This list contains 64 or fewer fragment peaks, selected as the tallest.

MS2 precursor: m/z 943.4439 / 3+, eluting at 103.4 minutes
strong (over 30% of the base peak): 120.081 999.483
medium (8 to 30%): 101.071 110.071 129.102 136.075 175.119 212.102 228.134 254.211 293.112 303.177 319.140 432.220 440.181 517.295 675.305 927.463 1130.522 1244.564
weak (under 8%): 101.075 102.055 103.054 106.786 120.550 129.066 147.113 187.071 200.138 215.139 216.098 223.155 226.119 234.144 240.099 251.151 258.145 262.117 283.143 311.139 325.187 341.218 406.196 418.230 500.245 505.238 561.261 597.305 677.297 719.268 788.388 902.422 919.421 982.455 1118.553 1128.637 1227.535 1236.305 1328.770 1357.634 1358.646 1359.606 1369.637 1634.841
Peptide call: FNKDQQSAFYEILNMPNLNEEQR (confidence 99%)
Modified residues: none
Chemical formula: C123H186N34O41S
Precursor mass error: -4.8 ppm
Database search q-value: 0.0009
Source protein: Immunoglobulin G-binding protein A (spa, P38507)
Location: 100-122
Organism: Staphylococcus aureus
Observed mass: 2827.310 Da
Peaks accounted for:
y1: 175.12
y2: 303.18
y3: 432.22
y4: 561.26
y5: 675.31
y6: 788.39
y7: 902.42
y8: 999.48
y8^2+: 500.25
y9: 1130.52
y10: 1244.56
b2: 262.12
b4: 505.24
b8: 919.42
y8-NH3: 982.46
y10-NH3: 1227.54
internal LN-CO: 200.14
internal PN: 212.10
internal QS: 216.10
internal LN: 228.13
internal FY-CO: 283.14
internal YE: 293.11
internal FY: 311.14
internal PNL: 325.19
internal ILN: 341.22
internal YEI: 406.20
internal FYE: 440.18
Q immonium: 101.07
E immonium: 102.06
F immonium: 120.08
Y immonium: 136.08

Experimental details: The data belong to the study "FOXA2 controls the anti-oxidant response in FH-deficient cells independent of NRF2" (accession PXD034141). Taxon: Mus musculus. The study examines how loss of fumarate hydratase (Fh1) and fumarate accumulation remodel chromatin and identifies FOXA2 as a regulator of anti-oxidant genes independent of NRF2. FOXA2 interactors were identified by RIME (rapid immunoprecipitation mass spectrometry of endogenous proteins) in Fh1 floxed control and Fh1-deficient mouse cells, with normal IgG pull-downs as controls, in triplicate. Recorded for this sample: strain: Fh1fl/fl cell line; material: cells; genotype: wild type (Fh1 floxed); treatment: normal IgG pull-down; time: 48 hours culture; extract: RIME immunoprecipitation, on-bead tryptic digest. Proteins were cut into peptides with trypsin. Fragmentation by HCD; spectra measured on Q Exactive HF.